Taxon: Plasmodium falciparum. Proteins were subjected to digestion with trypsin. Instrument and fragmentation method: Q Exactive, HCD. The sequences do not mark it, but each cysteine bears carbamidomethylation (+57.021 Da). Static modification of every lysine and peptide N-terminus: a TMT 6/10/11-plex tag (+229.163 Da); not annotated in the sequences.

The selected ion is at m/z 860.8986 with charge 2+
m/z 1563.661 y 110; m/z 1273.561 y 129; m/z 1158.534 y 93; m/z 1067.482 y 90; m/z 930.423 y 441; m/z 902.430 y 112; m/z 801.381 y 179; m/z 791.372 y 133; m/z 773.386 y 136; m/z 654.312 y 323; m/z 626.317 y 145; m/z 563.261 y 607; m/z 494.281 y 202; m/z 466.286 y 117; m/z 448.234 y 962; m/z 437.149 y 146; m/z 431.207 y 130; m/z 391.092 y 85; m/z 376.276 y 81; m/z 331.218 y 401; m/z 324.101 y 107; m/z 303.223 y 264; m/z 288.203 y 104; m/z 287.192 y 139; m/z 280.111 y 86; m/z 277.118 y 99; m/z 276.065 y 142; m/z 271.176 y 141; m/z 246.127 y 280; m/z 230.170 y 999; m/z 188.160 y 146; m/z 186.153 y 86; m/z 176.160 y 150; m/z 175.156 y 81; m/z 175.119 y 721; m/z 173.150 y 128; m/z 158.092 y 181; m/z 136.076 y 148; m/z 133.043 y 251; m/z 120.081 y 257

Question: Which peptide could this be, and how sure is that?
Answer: TYCFEIN[+0.9840]DCIR
Match probability: 0.99
Alternatives: none

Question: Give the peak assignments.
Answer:
y1 175.119
y2 288.203
y3 448.234
y4 563.261
y6 791.372
y8 1067.482
b1 331.218
b2 494.281
b3 654.312
b4 801.381
b5 930.423
b7 1158.534
b8 1273.561
y1-NH3 158.092
y2-NH3 271.176
y3-NH3 431.207
a1 303.223
a2 466.286
a3 626.317
a4 773.386
a5 902.430
DC internal 276.065
FE internal 277.118
YC internal 324.101
N[+0.9840]DC internal 391.092
CFE internal 437.149
F immonium 120.081
C(cam) immonium 133.043
Y immonium 136.076
whole tag 230.170

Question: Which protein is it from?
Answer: Haloacid dehalogenase-like hydrolase (PF3D7_1033400, Q8IJ74), residues 136 to 146.